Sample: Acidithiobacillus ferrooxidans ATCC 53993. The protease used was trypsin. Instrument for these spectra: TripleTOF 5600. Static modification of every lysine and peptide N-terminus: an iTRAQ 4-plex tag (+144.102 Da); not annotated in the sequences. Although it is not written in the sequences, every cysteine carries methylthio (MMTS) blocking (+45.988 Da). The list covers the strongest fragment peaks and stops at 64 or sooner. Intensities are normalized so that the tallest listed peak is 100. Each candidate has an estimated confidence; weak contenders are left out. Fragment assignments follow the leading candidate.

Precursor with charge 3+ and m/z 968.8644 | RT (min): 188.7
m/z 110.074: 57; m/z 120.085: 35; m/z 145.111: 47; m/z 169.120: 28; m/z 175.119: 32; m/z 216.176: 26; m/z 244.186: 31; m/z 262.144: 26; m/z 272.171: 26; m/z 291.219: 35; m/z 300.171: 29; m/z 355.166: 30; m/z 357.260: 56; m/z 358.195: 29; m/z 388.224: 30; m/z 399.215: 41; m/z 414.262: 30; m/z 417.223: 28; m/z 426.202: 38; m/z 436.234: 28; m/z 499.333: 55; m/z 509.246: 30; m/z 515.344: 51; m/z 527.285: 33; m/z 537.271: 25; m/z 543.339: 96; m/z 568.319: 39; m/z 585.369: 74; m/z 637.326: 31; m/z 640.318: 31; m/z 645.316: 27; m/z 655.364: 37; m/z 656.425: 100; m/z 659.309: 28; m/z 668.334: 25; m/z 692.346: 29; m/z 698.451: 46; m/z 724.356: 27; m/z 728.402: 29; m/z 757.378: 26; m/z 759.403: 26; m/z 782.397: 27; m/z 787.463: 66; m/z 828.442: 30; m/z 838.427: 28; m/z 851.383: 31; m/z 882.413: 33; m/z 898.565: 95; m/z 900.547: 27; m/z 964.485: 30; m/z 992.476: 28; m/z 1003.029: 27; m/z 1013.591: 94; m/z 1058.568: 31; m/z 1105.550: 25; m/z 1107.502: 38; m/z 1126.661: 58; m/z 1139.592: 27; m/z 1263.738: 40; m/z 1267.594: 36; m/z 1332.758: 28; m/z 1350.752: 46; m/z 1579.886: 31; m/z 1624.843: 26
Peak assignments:
* 175.119 = y_1
* 300.171 = internal LW
* 357.260 = b_2
* 515.344 = a_3
* 543.339 = b_3
* 585.369 = y_5
* 656.425 = b_4
* 698.451 = y_6
* 787.463 = b_5
* 898.565 = y_8
* 900.547 = b_6
* 1003.029 = y_19++
* 1013.591 = y_9
* 1126.661 = y_10
* 1263.738 = y_11
* 1332.758 = y_12-H2O
* 1350.752 = y_12
* 1579.886 = y_14
* 1624.843 = b_14-NH3
Interpretation: VLWLMLPAGEATQSHIDSILPLLSR [firm]
Theoretical neutral mass: 2903.6065 Da
Mass error: -12.1 ppm
Backbone bonds with an ion: 14 of 24
Species: Acidithiobacillus ferrooxidans
Neutral mass: 2903.571 Da